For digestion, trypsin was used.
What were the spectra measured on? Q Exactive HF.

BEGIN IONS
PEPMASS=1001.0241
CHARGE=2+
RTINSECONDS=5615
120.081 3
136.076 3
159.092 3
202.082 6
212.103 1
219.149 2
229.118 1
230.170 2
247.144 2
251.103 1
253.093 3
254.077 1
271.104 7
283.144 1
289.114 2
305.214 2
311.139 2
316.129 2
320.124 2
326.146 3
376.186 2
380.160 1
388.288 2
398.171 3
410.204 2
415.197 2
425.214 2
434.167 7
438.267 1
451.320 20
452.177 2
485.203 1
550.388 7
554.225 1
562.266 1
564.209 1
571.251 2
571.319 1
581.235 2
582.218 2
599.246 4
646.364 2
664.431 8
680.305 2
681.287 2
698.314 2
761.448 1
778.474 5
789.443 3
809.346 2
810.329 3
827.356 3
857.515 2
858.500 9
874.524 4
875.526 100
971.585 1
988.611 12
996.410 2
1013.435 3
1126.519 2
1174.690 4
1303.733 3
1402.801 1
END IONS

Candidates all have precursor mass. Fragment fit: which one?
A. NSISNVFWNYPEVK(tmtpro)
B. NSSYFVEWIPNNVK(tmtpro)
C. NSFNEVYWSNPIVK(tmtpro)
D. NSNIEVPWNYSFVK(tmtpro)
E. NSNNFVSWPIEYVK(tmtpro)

Option B, NSSYFVEWIPNNVK(tmtpro).

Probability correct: 0.99
Peak identities: y1 at 451.32; y2 at 550.39; y3 at 664.43; y4 at 778.47; y5 at 875.53; y6 at 988.61; y7 at 1174.69; y8 at 1303.73; y9 at 1402.80; b2 at 202.08; b3 at 289.11; b4 at 452.18; b5 at 599.25; b6 at 698.31; b7 at 827.36; b8 at 1013.44; b9 at 1126.52; y4-17 at 761.45; y5-17 at 858.50; y6-17 at 971.59; b3-18 at 271.10; b4-18 at 434.17; b5-18 at 581.24; b5-17 at 582.22; b6-18 at 680.31; b6-17 at 681.29; b7-18 at 809.35; b7-17 at 810.33; b8-17 at 996.41; a5 at 571.25; int. PN at 212.10; int. FV-28 at 219.15; int. VE at 229.12; int. FV at 247.14; int. SY at 251.10; int. YF-28 at 283.14; int. YF at 311.14; int. EW at 316.13; int. PNN at 326.15; int. FVE at 376.19; int. SYF-18 at 380.16; int. SYF at 398.17; int. YFV at 410.20; int. VEW at 415.20; int. PNNV at 425.21; int. SSYF at 485.20; int. FVEW at 562.27; immonium F at 120.08; immonium Y at 136.08; immonium W at 159.09; cleaved tag at 305.21